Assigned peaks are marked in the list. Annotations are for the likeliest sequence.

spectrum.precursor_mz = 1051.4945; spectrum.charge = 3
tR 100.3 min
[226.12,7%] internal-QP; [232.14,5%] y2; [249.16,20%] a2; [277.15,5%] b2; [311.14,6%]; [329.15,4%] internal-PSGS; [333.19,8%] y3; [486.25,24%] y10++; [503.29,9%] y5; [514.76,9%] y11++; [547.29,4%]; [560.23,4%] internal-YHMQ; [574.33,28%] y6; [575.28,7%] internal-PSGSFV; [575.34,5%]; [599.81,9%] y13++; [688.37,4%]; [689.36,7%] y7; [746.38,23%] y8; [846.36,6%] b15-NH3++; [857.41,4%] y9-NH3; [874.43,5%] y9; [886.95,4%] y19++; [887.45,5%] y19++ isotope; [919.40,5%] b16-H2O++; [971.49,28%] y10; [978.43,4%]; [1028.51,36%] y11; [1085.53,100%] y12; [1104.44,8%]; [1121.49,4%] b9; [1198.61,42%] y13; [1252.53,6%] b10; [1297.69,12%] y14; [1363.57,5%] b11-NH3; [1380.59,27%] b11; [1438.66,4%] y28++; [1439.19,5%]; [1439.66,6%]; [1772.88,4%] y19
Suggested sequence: YIDNDTVYHMQPSGSFVIGGPQGDAGLTGR
P(correct): 99%
Lower-ranked matches: -
Monoisotopic mass: 3151.4669 Da; Precursor mass error: -1.7 ppm; Matched intensity: 92%; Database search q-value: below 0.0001; Organism: Nematostella vectensis; Observed mass: 3151.462 Da; Order not shown by the fragments: Y1-I2, D3-H9, P12-F16, G26-L27, G29-R30

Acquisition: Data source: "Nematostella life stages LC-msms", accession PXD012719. Source species: Nematostella vectensis. Digestion protease: trypsin. Instrument: Q Exactive, HCD.